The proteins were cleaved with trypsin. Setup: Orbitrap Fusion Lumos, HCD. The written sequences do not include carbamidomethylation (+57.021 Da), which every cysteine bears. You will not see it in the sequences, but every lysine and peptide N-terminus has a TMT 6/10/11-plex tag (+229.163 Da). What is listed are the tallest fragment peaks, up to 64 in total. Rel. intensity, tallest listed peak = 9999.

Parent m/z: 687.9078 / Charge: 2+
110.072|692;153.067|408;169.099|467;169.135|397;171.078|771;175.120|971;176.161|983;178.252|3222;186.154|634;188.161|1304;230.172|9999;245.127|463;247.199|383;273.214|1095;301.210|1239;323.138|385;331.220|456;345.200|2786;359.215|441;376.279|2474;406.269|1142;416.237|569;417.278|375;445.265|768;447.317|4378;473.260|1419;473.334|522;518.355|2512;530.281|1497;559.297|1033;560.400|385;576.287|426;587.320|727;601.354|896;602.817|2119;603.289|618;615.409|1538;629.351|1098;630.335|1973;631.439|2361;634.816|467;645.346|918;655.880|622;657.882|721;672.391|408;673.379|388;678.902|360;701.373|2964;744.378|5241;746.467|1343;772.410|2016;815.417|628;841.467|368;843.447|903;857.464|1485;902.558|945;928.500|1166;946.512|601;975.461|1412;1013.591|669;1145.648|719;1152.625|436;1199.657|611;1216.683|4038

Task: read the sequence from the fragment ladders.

With m/z 687.9078 and charge 2+, the precursor has a neutral mass of 1373.801 Da.

y series (read from the C-terminus; start 19.018, water plus a proton):
y1 376.279: +357.261 = K(+229.16)
y2 447.317: +71.038 = A
y3 560.400: +113.083 = L/I
y4 631.439: +71.039 = A
y5 746.467: +115.028 = D
Difference between MH+ and the last y ion: 628.34 = a gap (residues unknown)

b fragments, read from the N-terminus, starting with one proton (1.007):
b1 345.200: +344.193 = D with the terminal +229.16
b2 416.237: +71.037 = A
b4 629.351: +213.114 = tentatively G + R, or N + V, order unknown
b5 744.378: +115.027 = D
b6 815.417: +71.039 = A
b7 928.500: +113.083 = L/I
From the last b ion up to MH+ less water: 428.30 = tentatively A + K(+229.16), order unknown

The steps fix DA{213.114}DALAK, where a mass stands for residues that they leave open. Leu and Ile weigh the same, so both are written L.

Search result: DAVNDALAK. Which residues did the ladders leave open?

VN accounts for the 213.114 gap (calc. 213.111).
The whole peptide comes to 1373.792 Da, against 1373.801 measured.

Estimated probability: 0.90
Other possibilities: DANVDALAK 0.10
Peak labels under the best match:
230.172,tag ion
345.200,b1
376.279,y1
416.237,b2
447.317,y2
560.400,y3
601.354,a4
629.351,b4
631.439,y4
678.902,prec-H2O++
744.378,b5
746.467,y5
815.417,b6
928.500,b7
1013.591,y8-NH3